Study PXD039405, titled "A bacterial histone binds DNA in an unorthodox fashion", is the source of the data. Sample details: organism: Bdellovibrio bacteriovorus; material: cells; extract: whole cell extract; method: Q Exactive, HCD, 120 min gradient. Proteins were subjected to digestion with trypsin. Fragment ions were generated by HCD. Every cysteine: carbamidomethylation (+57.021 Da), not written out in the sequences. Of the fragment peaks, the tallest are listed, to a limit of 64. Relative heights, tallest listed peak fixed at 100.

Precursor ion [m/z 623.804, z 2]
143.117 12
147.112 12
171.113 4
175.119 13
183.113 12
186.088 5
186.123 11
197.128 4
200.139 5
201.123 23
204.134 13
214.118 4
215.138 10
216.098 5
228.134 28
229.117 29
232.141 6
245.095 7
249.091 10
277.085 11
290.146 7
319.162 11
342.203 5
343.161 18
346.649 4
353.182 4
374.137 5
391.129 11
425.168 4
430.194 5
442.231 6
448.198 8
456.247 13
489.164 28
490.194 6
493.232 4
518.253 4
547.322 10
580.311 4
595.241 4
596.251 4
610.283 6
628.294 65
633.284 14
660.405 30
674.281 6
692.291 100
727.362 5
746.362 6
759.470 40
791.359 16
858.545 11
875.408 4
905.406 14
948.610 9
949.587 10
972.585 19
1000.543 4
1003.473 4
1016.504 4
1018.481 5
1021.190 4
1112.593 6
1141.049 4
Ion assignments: {"147.112": "y1 +K", "204.134": "y2 +G", "319.162": "y3 +D", "448.198": "y4 +E", "595.241": "y5 +M[Oxidation]", "692.291": "y6 +P", "346.649": "y6^2", "791.359": "y7 +V", "905.406": "y8 +N", "1018.481": "y9 +L", "229.117": "b2 +LD", "342.203": "b3 +L", "456.247": "b4 +N", "186.123": "y2-18", "430.194": "y4-18", "628.294": "y6-64", "674.281": "y6-18", "727.362": "y7-64", "201.123": "a2", "343.161": "internal-DLN", "374.137": "internal-PM[Oxidation]E", "442.231": "internal-DLNV", "489.164": "internal-PM[Oxidation]ED"}
Suggested sequence: LDLNVPM[Oxidation]EDGK
Confidence: 99%
Formula: C52H87N13O20S
Share of listed intensity explained: 52%
Bond coverage: 9 of 10
Organism: Bdellovibrio bacteriovorus
Stretches of unproven order: L1-D2